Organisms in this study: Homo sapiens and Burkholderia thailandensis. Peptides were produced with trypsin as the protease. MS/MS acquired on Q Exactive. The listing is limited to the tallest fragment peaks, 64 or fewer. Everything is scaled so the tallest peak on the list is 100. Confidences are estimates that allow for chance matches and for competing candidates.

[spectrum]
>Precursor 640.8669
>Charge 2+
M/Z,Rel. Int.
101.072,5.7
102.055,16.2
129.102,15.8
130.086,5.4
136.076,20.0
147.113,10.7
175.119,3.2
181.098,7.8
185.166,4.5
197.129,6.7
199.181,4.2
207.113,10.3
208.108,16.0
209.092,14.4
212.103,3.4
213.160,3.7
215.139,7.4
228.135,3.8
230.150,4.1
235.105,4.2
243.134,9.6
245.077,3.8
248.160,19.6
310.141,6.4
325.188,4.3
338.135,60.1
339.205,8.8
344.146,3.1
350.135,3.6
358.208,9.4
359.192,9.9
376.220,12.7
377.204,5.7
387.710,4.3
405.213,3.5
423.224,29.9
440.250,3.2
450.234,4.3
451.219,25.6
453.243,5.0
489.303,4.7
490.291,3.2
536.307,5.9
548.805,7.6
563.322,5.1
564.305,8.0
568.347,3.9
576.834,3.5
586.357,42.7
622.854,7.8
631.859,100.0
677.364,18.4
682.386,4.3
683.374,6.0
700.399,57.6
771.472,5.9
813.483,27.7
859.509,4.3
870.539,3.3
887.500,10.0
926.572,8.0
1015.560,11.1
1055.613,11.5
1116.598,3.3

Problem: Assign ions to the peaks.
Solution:
| m/z | ion |
|---|---|
| 101.07 | a1 |
| 102.06 | imm E |
| 129.10 | y1-H2O |
| 130.09 | y1-NH3 |
| 147.11 | y1 |
| 208.11 | b2-H2O |
| 209.09 | b2-NH3 |
| 212.10 | internal-NP |
| 215.14 | internal-EL-CO |
| 228.14 | internal-IN |
| 230.15 | y2-H2O |
| 243.13 | internal-EL |
| 248.16 | y2 |
| 325.19 | internal-INP |
| 338.14 | b3-NH3 |
| 339.21 | internal-PLQ |
| 358.21 | y3-H2O |
| 359.19 | y3-NH3 |
| 376.22 | y3 |
| 440.25 | internal-PLQT |
| 450.23 | b4-H2O |
| 451.22 | b4-NH3 |
| 453.24 | internal-NPLQ |
| 489.30 | y4 |
| 563.32 | b5-H2O |
| 564.31 | b5-NH3 |
| 568.35 | y5-H2O |
| 576.83 | y10(2+) |
| 586.36 | y5 |
| 631.86 | precursor-H2O(2+) |
| 677.36 | b6-H2O |
| 682.39 | y6-H2O |
| 683.37 | y6-NH3 |
| 700.40 | y6 |
| 813.48 | y7 |
| 887.50 | b8-H2O |
| 926.57 | y8 |
| 1015.56 | b9-H2O |
| 1055.61 | y9 |
| 1116.60 | b10-H2O |

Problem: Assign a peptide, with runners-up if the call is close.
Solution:
* QPELINPLQTK 99%

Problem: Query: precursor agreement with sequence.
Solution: Error in ppm: +4.4 (calculated m/z 640.8641).

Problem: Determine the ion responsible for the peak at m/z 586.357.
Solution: The m/z 586.357 peak is y5, meaning the last 5 residues (PLQTK), charge 1+.

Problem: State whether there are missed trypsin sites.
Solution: No missed cleavages.

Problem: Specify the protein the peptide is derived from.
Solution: ATP synthase subunit c (atpE, A0AAW9D691, Burkholderia thailandensis), residues 45 to 55.